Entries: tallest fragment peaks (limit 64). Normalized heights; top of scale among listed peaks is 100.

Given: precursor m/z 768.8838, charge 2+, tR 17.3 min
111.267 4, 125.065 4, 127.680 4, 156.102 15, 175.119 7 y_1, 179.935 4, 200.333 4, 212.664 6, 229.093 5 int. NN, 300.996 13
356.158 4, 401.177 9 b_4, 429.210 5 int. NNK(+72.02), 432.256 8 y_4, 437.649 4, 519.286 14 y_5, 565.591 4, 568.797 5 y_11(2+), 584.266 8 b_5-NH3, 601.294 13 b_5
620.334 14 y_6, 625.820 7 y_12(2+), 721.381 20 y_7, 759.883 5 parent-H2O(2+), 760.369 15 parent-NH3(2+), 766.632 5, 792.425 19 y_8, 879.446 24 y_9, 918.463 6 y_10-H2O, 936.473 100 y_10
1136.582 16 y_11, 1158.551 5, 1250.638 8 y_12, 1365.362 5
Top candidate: ATNNK(+72.02)GSATTSGSLR
Probability correct: 0.90
Also possible: none in contention
Monoisotopic mass: 1535.7540 Da
Cleavages seen: 10 of 14
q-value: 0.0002
Neutral mass: 1535.753 Da

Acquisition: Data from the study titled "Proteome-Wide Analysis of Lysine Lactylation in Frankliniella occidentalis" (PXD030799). Sample: Frankliniella sp. BIOUG14947-G11. The digest was prepared with trypsin. The fragmentation method was HCD, and the measurements were made on Q Exactive HF.